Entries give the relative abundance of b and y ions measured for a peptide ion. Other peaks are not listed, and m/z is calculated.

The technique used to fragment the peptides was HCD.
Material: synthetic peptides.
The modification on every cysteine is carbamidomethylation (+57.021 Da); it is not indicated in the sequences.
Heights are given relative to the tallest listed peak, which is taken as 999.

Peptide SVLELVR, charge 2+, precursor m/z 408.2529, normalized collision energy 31
175.119:130 (y1), 187.108:210 (b2), 274.187:40 (y2),
300.192:20 (b3), 315.203:10 (y5^2+), 387.271:250 (y3),
516.314:360 (y4), 629.398:999 (y5), 728.466:10 (y6)

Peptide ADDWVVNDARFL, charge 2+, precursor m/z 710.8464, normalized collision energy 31
187.071:70 (b2), 279.170:40 (y2), 302.098:230 (b3),
435.271:50 (y3), 488.178:230 (b4), 506.309:370 (y4),
587.246:130 (b5), 621.336:90 (y5), 686.314:20 (b6),
735.378:450 (y6), 834.447:999 (y7), 933.515:470 (y8),
1119.595:50 (y9), 1142.522:30 (b10), 1234.621:30 (y10)

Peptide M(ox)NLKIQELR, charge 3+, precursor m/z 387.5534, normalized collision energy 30
175.119:340 (y1), 262.086:110 (b2), 288.203:599 (y2),
329.698:30 (y5^2+), 375.170:60 (b3), 393.745:370 (y6^2+),
417.246:529 (y3), 450.287:150 (y7^2+), 507.309:80 (y8^2+),
545.304:789 (y4), 658.388:999 (y5), 786.483:180 (y6)